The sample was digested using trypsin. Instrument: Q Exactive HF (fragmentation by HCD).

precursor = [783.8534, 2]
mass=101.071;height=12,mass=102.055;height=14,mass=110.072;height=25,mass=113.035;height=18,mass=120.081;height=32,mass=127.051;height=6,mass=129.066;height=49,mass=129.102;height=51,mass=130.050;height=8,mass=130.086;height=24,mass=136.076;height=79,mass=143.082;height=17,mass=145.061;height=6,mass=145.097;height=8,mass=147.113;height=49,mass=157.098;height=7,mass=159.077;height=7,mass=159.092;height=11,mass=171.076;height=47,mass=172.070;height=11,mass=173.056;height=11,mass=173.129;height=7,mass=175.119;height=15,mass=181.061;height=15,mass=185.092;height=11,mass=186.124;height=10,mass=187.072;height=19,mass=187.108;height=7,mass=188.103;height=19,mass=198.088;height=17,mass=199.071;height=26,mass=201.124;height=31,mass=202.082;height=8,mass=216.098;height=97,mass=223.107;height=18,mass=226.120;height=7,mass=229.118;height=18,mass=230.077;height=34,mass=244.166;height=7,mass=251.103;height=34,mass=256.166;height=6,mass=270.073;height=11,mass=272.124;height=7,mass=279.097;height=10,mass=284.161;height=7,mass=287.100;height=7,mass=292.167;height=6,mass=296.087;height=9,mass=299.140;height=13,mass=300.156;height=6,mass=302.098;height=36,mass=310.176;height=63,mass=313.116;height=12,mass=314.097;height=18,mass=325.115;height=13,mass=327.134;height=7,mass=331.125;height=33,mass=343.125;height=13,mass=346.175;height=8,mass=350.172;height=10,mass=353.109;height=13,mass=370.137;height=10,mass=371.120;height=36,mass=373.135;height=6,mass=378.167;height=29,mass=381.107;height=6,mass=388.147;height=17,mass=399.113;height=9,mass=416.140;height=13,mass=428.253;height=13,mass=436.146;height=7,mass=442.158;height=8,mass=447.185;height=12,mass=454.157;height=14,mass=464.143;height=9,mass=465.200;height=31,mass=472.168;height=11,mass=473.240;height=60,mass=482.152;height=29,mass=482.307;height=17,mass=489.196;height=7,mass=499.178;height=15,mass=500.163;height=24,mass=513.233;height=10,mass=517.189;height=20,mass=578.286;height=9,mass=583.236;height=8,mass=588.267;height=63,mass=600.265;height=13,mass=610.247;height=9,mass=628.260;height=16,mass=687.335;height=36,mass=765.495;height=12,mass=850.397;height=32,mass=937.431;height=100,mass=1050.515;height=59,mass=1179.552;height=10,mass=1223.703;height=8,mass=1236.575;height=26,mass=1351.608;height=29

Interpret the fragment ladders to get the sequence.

In neutral form, the 2+ precursor at m/z 783.8534 has a mass of 1565.692 Da.

Take water plus a proton (19.018) as the start and read the y series from the C-terminus:
y1 147.113: +128.095 = K
y2 310.176: +163.063 = Y
y3 473.240: +163.064 = Y
y4 588.267: +115.027 = D
y5 687.335: +99.068 = V
y6 850.397: +163.062 = Y
y7 937.431: +87.034 = S
y8 1050.515: +113.084 = L/I
y9 1179.552: +129.037 = E
y10 1236.575: +57.023 = G
y11 1351.608: +115.033 = D
Going from the last y ion to the whole peptide (MH+): 215.09 = a gap, perhaps N + T, or Q + S

Here is the b series, read from the N-terminus and starting from a proton (1.007):
b2 216.098: +215.091 = a gap, perhaps N + T, or Q + S
b3 331.125: +115.027 = D
b4 388.147: +57.022 = G
b5 517.189: +129.042 = E

These singly charged ions give only part of the sequence: {215.091}DGELSYVDYYK. Read L as L or I.

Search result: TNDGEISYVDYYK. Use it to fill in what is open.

215.091 = TN (calculated 215.091)
Peptide mass: 1565.689 Da (calculated).

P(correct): 0.99
Peak annotations: 147.11 = y1; 310.18 = y2; 473.24 = y3; 588.27 = y4; 687.34 = y5; 850.40 = y6; 937.43 = y7; 1050.52 = y8; 1179.55 = y9; 1236.58 = y10; 1351.61 = y11; 216.10 = b2; 331.13 = b3; 388.15 = b4; 517.19 = b5; 129.10 = y1-H2O; 130.09 = y1-NH3; 292.17 = y2-H2O; 198.09 = b2-H2O; 199.07 = b2-NH3; 313.12 = b3-H2O; 314.10 = b3-NH3; 370.14 = b4-H2O; 371.12 = b4-NH3; 499.18 = b5-H2O; 500.16 = b5-NH3; 188.10 = a2; 489.20 = a5; 145.06 = internal-DG-CO; 159.08 = internal-GE-CO; 173.06 = internal-DG; 173.13 = internal-IS-CO; 187.07 = internal-GE; 201.12 = internal-IS; 202.08 = internal-ND-CO; 223.11 = internal-SY-CO; 230.08 = internal-ND; 251.10 = internal-SY; 279.10 = internal-DY; 287.10 = internal-NDG; 299.14 = internal-YY-CO; 300.16 = internal-GEI; 302.10 = internal-DGE; 327.13 = internal-YY; 350.17 = internal-SYV; 378.17 = internal-YVD; 416.14 = internal-NDGE; 442.16 = internal-DYY; 465.20 = internal-SYVD; 102.06 = immonium E; 136.08 = immonium Y